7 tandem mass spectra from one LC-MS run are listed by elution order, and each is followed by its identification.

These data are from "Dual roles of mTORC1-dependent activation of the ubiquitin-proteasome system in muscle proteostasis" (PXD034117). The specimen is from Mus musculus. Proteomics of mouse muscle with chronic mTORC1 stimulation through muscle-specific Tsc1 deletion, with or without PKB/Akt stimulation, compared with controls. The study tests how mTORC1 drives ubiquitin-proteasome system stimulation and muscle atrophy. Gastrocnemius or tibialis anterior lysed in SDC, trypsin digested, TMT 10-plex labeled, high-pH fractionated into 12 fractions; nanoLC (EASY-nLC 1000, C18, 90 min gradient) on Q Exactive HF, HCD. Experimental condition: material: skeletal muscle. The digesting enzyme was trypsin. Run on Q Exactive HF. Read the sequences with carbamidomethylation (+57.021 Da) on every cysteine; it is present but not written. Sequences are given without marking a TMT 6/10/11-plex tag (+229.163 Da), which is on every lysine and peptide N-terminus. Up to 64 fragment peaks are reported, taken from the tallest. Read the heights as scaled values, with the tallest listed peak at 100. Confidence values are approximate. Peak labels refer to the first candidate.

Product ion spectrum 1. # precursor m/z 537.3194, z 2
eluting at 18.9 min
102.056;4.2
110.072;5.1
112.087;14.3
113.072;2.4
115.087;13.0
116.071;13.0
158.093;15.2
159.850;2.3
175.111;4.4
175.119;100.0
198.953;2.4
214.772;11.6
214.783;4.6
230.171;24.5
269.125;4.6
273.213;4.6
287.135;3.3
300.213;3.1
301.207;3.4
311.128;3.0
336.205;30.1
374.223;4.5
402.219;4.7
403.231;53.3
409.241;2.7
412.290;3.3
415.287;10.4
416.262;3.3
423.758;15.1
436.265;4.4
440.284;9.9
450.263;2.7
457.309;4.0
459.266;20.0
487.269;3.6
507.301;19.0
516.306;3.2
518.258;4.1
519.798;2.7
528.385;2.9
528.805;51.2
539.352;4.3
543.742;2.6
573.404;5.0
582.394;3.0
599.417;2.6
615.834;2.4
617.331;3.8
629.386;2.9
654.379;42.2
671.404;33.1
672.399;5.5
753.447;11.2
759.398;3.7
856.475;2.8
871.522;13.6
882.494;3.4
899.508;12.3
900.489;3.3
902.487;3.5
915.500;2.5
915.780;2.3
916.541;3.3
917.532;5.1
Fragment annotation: 102.056 (imm(E)), 112.087 (imm(R-NH3)), 158.093 (y1-NH3), 175.119 (y1), 230.171 (tag ion), 273.213 (a1), 287.135 (y2-NH3), 301.207 (b1), 336.205 (b4++), 403.231 (y3), 440.284 (b2-NH3), 450.263 (b6++), 457.309 (b2), 518.258 (y4), 528.385 (a3), 528.805 (precursor-NH3++), 539.352 (b3-NH3), 617.331 (y5), 654.379 (b4-NH3), 671.404 (b4), 753.447 (b5-NH3), 871.522 (a6), 882.494 (b6-NH3), 899.508 (b6)
Assignment: ARVDVER
Chance of being right: 90%
Theoretical neutral mass: 1072.6192 Da
Bonds covered: 5 of 6
Precursor neutral mass: 1072.624 Da
Stretches of unproven order: V5-E6

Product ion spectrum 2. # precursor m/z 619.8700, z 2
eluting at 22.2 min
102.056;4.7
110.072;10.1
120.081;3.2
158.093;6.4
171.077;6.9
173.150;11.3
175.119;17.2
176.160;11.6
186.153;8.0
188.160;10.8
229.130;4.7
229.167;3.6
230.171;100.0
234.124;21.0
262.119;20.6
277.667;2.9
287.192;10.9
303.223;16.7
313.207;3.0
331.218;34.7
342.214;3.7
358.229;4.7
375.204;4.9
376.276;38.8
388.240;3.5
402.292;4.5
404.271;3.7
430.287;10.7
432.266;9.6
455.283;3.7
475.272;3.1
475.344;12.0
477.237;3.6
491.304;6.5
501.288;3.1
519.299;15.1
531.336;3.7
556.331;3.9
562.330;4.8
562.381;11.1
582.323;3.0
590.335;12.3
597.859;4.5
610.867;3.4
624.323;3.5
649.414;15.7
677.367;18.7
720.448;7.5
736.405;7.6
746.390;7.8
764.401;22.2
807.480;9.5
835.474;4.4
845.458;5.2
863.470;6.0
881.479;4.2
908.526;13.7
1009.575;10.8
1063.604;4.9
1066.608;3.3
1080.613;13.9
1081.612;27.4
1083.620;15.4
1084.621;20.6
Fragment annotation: 230.171 (tag ion), 303.223 (a1), 331.218 (b1), 376.276 (y1), 404.271 (a2), 432.266 (b2), 475.344 (y2), 491.304 (a3), 501.288 (b3-H2O), 519.299 (b3), 562.381 (y3), 590.335 (b4), 610.867 (precursor-H2O++), 649.414 (y4), 677.367 (b5), 720.448 (y5), 736.405 (a6), 746.390 (b6-H2O), 764.401 (b6), 807.480 (y6), 835.474 (a7), 845.458 (b7-H2O), 863.470 (b7), 908.526 (y7)
Assignment: TTSASSVK
Chance of being right: 90%
Theoretical neutral mass: 1237.7284 Da
Bonds covered: 7 of 7
Precursor neutral mass: 1237.725 Da
Stretches of unproven order: none

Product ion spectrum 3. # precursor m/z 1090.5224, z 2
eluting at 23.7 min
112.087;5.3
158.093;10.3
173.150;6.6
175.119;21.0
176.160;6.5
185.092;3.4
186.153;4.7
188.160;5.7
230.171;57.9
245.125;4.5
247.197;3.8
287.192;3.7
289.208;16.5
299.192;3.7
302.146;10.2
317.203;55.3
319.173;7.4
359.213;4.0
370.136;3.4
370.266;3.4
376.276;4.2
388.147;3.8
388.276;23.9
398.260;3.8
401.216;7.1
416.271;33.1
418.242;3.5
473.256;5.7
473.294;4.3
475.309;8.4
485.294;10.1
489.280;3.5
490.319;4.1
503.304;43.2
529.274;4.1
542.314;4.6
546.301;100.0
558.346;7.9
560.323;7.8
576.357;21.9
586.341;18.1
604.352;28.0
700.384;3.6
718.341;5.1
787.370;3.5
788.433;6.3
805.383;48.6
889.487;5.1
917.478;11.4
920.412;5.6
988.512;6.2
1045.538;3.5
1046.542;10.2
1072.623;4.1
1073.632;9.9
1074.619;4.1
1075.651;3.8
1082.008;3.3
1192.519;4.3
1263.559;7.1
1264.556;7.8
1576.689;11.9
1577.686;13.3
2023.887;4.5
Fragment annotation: 112.087 (imm(R-NH3)), 158.093 (y1-NH3), 175.119 (y1), 185.092 (internal-PS), 230.171 (tag ion), 245.125 (y2-NH3), 289.208 (a1), 302.146 (y3-NH3), 317.203 (b1), 319.173 (y3), 388.147 (internal-GSQD), 388.276 (a2), 398.260 (b2-H2O), 401.216 (y4-NH3), 416.271 (b2), 418.242 (y4), 475.309 (a3), 485.294 (b3-H2O), 489.280 (y5), 503.304 (b3), 529.274 (y6-NH3), 546.301 (y6), 576.357 (a4), 586.341 (b4-H2O), 604.352 (b4), 787.370 (y9-H2O), 788.433 (b6), 805.383 (y9), 889.487 (a7), 917.478 (b7), 920.412 (y10), 988.512 (b8), 1045.538 (b9), 1082.008 (precursor-NH3++), 1192.519 (y13), 1263.559 (y14), 1264.556 (y14 13C), 1576.689 (y17), 1577.686 (y17 13C)
Assignment: SVSTPSEAGSQDSGDGAVGSR
Chance of being right: 99%
Theoretical neutral mass: 2179.0192 Da
Bonds covered: 15 of 20
Precursor neutral mass: 2179.030 Da
Stretches of unproven order: P5-S6, S10-Q11, S13-D15, G19-S20

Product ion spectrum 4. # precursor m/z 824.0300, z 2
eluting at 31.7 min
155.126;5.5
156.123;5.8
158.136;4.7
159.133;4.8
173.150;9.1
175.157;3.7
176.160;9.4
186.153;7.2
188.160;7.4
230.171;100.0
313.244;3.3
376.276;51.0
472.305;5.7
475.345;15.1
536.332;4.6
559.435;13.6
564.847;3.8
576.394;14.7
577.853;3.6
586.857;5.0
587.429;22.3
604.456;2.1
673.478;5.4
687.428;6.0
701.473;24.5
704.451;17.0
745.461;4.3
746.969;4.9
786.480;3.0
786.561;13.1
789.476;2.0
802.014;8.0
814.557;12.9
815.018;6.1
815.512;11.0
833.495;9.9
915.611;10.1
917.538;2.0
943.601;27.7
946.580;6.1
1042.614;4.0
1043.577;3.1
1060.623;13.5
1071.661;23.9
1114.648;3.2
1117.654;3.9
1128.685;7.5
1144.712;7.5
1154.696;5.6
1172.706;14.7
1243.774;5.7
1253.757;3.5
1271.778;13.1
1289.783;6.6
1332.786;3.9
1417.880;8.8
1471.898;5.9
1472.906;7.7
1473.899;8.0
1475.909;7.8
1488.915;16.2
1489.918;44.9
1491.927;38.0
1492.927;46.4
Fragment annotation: 230.171 (tag ion), 376.276 (y1), 472.305 (b4++), 475.345 (y2), 536.332 (b5++), 559.435 (a1), 576.394 (y3), 577.853 (b6-H2O++), 586.857 (b6++), 587.429 (b1), 673.478 (a2), 687.428 (y4-NH3), 701.473 (b2), 704.451 (y4), 786.561 (a3), 814.557 (b3), 815.018 (precursor-H2O++), 815.512 (precursor-NH3++), 833.495 (y5), 915.611 (a4), 943.601 (b4), 946.580 (y6), 1042.614 (y7-H2O), 1060.623 (y7), 1071.661 (b5), 1144.712 (a6), 1154.696 (b6-H2O), 1172.706 (b6), 1243.774 (a7), 1253.757 (b7-H2O), 1271.778 (b7)
Assignment: KNLEQTVK
Chance of being right: 99%
Theoretical neutral mass: 1646.0335 Da
Bonds covered: 7 of 7
Precursor neutral mass: 1646.045 Da
Stretches of unproven order: none

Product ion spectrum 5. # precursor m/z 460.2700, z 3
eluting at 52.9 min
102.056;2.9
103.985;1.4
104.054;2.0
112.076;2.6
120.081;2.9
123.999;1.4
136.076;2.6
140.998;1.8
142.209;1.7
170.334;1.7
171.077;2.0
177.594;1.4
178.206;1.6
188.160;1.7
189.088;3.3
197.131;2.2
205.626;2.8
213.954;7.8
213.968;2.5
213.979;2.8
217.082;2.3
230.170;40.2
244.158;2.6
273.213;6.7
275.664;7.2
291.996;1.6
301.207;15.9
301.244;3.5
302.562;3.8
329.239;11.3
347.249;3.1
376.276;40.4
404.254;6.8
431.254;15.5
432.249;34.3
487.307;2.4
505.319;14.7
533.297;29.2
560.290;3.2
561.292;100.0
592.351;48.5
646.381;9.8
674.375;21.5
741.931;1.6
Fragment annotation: 102.056 (imm(E)), 104.054 (imm(M)), 189.088 (internal-SE-CO), 217.082 (internal-SE), 230.170 (tag ion), 244.158 (y2-H2O++), 273.213 (a1), 301.207 (b1), 376.276 (y1), 404.254 (a2), 432.249 (b2), 487.307 (y2-H2O), 505.319 (y2), 533.297 (a3), 561.292 (b3), 592.351 (y3), 646.381 (a4), 674.375 (b4)
Assignment: AMEIISEK
Chance of being right: 90%
Theoretical neutral mass: 1377.7943 Da
Bonds covered: 7 of 7
Precursor neutral mass: 1377.788 Da
Stretches of unproven order: none

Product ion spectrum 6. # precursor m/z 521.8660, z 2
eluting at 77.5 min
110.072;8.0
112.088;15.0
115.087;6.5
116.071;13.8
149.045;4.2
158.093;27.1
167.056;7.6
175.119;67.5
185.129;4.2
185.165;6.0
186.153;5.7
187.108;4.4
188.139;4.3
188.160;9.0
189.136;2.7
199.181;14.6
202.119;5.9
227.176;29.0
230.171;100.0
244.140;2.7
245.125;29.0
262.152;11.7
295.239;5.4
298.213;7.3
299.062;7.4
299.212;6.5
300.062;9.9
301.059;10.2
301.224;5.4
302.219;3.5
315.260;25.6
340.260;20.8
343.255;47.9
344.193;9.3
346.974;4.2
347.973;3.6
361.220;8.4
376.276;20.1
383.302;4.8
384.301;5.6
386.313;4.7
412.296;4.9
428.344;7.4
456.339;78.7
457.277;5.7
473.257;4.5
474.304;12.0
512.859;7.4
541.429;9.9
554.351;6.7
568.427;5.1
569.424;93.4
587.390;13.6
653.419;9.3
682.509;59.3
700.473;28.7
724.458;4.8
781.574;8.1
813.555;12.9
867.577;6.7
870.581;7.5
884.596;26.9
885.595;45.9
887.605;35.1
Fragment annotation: 112.088 (imm(R-NH3)), 158.093 (y1-NH3), 175.119 (y1), 187.108 (internal-VS), 199.181 (internal-LI-CO), 227.176 (internal-LI), 230.171 (tag ion), 244.140 (y2-H2O), 245.125 (y2-NH3), 262.152 (y2), 315.260 (a1), 340.260 (internal-LIL), 343.255 (b1), 344.193 (y3-NH3), 361.220 (y3), 428.344 (a2), 456.339 (b2), 457.277 (y4-NH3), 474.304 (y4), 512.859 (precursor-H2O++), 541.429 (a3), 569.424 (b3), 587.390 (y5), 682.509 (b4), 700.473 (y6), 781.574 (b5)
Assignment: LLILVSR
Chance of being right: 98%
Theoretical neutral mass: 1041.7113 Da
Bonds covered: 6 of 6
Precursor neutral mass: 1041.717 Da
Stretches of unproven order: none

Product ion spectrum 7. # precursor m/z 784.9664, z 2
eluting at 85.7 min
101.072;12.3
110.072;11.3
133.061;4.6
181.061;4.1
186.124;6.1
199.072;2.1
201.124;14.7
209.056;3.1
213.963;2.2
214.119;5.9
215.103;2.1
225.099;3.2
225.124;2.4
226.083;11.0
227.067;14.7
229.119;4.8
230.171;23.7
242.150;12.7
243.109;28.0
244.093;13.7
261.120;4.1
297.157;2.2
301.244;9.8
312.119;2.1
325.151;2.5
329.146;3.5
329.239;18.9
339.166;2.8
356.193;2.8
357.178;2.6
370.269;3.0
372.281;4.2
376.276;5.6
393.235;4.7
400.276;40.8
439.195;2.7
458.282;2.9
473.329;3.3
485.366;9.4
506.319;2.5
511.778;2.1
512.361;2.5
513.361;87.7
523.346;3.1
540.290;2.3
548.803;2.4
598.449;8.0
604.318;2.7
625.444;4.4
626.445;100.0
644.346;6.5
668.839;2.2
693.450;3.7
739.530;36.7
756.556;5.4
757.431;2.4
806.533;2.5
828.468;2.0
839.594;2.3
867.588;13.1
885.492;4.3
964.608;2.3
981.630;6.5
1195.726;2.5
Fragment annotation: 101.072 (imm(Q)), 133.061 (y1), 186.124 (internal-NV-CO), 201.124 (internal-DL-CO), 214.119 (internal-NV), 215.103 (internal-VD), 229.119 (internal-DL), 230.171 (tag ion), 242.150 (internal-LQ), 243.109 (y2-H2O), 244.093 (y2-NH3), 261.120 (y2), 301.244 (a1), 329.146 (internal-NVD), 329.239 (b1), 356.193 (y3-H2O), 357.178 (y3-NH3), 372.281 (a2), 400.276 (b2), 485.366 (a3), 513.361 (b3), 598.449 (a4), 626.445 (b4), 739.530 (b5), 839.594 (a6), 867.588 (b6), 964.608 (b7-NH3), 981.630 (b7), 1195.726 (b9)
Assignment: VALILQNVDLQN
Chance of being right: 99%
Theoretical neutral mass: 1567.9136 Da
Bonds covered: 10 of 11
Precursor neutral mass: 1567.918 Da
Stretches of unproven order: V8-D9
Another precursor seems to contribute: VEADLAGHGQEVLIGLFK (3+, m/z 785.46): 376.276 (y1), 458.282 (b2), 523.346 (y2), 644.346 (b4), 693.450 (y4), 757.431 (b5), 806.533 (y5), 828.468 (b6), 885.492 (b7)